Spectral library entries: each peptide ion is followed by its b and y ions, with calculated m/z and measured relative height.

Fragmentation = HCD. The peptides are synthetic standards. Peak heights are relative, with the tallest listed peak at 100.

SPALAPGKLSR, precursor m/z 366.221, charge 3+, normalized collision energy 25
175.119 2 y1
185.092 18 b2
188.121 2 y3++
252.169 2 y4++
256.129 8 b3
262.151 6 y2
280.679 1 y5++
329.206 100 y6++
361.713 1 b8++
364.724 50 y7++
369.213 2 b4
375.235 22 y3
418.255 1 b9++
421.266 25 y8++
440.250 3 b5
456.785 78 y9++
461.771 1 b10++
503.330 3 y4
505.311 17 y10++
537.303 1 b6
560.352 10 y5
594.325 1 b7
657.404 37 y6
728.441 11 y7
841.525 2 y8
912.562 1 y9

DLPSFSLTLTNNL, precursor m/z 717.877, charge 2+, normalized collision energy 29
132.102 56 y1
229.118 100 b2
246.145 67 y2
326.171 64 b3
360.188 39 y3
413.203 9 b4
461.235 59 y4
574.320 38 y5
647.304 23 b6
675.367 41 y6
760.388 17 b7
788.451 14 y7
861.435 23 b8
875.483 13 y8
974.519 12 b9
1075.567 27 b10
1189.610 21 b11
1206.636 25 y11

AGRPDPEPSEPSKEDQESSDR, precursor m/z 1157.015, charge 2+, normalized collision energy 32
175.119 15 y1
285.167 6 b3
464.210 4 y4
497.247 100 b5
721.311 22 y6
723.342 6 b7
795.848 3 y14++
836.338 3 y7
1036.469 8 b10
1277.560 12 y11
1590.688 7 y14
1592.719 9 b15
1816.783 41 y16